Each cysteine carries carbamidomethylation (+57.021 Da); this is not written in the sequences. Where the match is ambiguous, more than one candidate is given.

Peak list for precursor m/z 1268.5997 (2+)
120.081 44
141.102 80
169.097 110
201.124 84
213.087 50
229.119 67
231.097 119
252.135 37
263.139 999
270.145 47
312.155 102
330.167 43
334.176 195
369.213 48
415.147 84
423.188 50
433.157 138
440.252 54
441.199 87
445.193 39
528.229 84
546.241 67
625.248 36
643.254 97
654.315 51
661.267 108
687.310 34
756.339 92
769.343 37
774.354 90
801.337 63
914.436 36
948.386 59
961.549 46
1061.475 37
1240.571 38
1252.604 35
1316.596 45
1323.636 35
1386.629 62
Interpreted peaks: 263.139 -> y2+, 334.176 -> y3+, 433.157 -> int(TESD), 231.097 -> int(TE), 169.097 -> int(AP), 661.267 -> b6+, 312.155 -> b3-H2O+, 643.254 -> b6-H2O+, 756.339 -> b7-H2O+, 774.354 -> b7+, 441.199 -> b4-H2O+, 201.124 -> a2+, 528.229 -> b5-H2O+, 141.102 -> int(AP-CO), 546.241 -> b5+, 229.119 -> b2+, 440.252 -> int(PTAVA), 213.087 -> int(TE-H2O), 369.213 -> int(PTAV), 270.145 -> int(PTA), 120.081 -> F immonium, 330.167 -> b3+, 445.193 -> int(ESDI), 252.135 -> int(PTA-H2O)
Candidate peptides: {"EVTESDIIFTAETHNM[Oxidation]PTAVAPF": "high"}
Elemental formula: C112H170N26O39S | Calculated monoisotopic mass: 2535.1839 Da | Share of listed intensity explained: 79% | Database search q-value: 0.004 | Termini: one end was not made by the enzyme | Residues whose order the peaks leave open: E1-V2, E4-S5, I8-V20, P22-F23

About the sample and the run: Organisms in this study: Spodoptera frugiperda and Trichoplusia ni. Sample conditions: strain: Sf21; material: cells; extract: tryptic peptides, high pH reversed-phase prefractionated; method: MaxQuant Andromeda peak list, HCD FTMS. Peptides were produced with trypsin as the protease. The peak lists were processed by MaxQuant, which moves fragments of known charge to their 1+ m/z.